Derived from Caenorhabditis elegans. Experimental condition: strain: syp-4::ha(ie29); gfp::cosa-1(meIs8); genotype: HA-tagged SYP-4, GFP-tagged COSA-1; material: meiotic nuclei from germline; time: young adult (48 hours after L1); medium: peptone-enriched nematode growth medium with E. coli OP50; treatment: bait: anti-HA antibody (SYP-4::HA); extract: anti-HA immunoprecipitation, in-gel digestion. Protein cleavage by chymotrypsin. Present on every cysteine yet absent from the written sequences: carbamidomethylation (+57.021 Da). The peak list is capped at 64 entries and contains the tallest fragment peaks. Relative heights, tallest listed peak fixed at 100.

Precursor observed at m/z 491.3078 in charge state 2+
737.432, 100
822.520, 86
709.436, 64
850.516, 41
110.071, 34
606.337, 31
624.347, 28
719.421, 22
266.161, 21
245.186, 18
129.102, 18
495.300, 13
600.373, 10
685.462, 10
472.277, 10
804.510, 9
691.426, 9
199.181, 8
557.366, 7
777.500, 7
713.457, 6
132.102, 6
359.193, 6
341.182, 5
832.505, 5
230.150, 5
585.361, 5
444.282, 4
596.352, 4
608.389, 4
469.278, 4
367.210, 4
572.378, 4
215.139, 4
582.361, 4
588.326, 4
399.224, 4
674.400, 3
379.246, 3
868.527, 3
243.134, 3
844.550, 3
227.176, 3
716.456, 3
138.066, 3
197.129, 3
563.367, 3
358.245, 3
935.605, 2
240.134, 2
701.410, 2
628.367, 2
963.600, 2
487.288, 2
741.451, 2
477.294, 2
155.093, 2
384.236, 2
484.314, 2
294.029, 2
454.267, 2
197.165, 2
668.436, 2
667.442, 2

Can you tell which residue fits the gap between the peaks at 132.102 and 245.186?
Taking the difference yields 113.084, in agreement with leucine or isoleucine (L/I), residue mass 113.084.

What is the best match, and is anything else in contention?
HKTKEIIL (prob. 99%)

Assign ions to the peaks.
* 110.071 = H immonium
* 132.102 = y1
* 215.139 = int. EI-CO
* 227.176 = y2-H2O
* 230.150 = int. KT
* 243.134 = int. EI
* 245.186 = y2
* 266.161 = b2
* 341.182 = int. TKE-H2O
* 358.245 = int. KTK
* 359.193 = int. TKE
* 367.210 = b3
* 472.277 = int. TKEI
* 477.294 = b4-H2O
* 484.314 = int. KEII
* 487.288 = int. KTKE
* 495.300 = b4
* 596.352 = a5
* 606.337 = b5-H2O
* 624.347 = b5
* 709.436 = a6
* 716.456 = y6
* 719.421 = b6-H2O
* 737.432 = b6
* 822.520 = a7
* 832.505 = b7-H2O
* 844.550 = y7
* 850.516 = b7

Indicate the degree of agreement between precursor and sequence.
Using the theoretical m/z of 491.3082, one obtains an error of -0.8 ppm.

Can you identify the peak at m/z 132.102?
The peak at m/z 132.102 is the ion y1, which here means the last residue (L), charge 1+.

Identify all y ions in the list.
y1, y2, y6 and y7.